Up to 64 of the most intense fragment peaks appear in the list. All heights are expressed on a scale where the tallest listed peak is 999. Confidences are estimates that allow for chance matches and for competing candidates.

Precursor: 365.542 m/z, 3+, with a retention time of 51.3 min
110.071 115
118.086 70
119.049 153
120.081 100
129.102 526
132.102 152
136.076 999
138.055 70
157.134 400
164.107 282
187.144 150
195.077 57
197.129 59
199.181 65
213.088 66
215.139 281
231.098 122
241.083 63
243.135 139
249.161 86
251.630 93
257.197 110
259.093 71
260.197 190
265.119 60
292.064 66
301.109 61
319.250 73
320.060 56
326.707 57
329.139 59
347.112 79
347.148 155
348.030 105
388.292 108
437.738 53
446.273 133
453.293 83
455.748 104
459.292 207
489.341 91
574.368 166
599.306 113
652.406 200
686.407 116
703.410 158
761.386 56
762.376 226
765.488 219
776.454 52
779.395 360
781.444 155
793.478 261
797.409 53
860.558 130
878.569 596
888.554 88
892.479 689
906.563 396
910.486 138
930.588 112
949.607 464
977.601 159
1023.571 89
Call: ALEEYTKKL (confidence 0.99)
Modified residues: none | Calculated monoisotopic mass: 1093.6019 Da | Bonds covered: 8 of 8 | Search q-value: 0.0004 | Organism: Homo sapiens | Neutral mass: 1093.604 Da | Order not fixed by the main ion series: none
Fragment assignments: 132.102 [y1]; 136.076 [imm. Y]; 157.134 [a2]; 260.197 [y2]; 326.707 [y5^2]; 388.292 [y3]; 455.748 [y7^2]; 489.341 [y4]; 652.406 [y5]; 781.444 [y6]; 892.479 [y7-H2O]; 910.486 [y7]; 1023.571 [y8]

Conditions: Material from Homo sapiens was analysed. Conditions of this sample: material: primary tumor tissue (colon); clinical group: colorectal adenocarcinoma; extract: HLA class I peptides (W6/32 immunoprecipitation). Protease: none. Source instrument: Orbitrap Ascend.